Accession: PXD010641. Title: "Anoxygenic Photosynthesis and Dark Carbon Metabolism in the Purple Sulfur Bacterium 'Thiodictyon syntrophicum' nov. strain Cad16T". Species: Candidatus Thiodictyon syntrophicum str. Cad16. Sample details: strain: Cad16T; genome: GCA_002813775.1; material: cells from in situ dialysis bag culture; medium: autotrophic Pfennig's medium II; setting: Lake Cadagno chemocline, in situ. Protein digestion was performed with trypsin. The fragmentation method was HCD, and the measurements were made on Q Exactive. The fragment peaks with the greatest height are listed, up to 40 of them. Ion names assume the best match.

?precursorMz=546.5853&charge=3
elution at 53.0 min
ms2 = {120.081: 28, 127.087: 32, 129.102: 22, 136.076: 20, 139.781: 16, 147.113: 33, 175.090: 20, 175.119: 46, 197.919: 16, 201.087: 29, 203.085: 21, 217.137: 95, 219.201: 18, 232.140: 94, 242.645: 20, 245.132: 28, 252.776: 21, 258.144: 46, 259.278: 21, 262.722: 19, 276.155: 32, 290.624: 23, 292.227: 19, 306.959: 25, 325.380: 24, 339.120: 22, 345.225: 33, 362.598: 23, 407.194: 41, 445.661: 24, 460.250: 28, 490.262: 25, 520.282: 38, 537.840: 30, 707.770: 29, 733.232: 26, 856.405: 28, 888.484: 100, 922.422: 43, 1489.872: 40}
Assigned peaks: y1-H2O = 129.102, y1 = 147.113, a2 = 217.137, b2 = 245.132, y2-H2O = 258.144, y2 = 276.155, y3 = 407.194, y4 = 520.282, y8 = 922.422
Candidate sequences:
1. MIEAAAEGSEELMEK - 0.90
Mods: none
Calculated monoisotopic mass: 1636.7324 Da
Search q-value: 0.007
Protein match: Elongation factor G (fusA, A0A2K8UDK0)
Organism: Candidatus Thiodictyon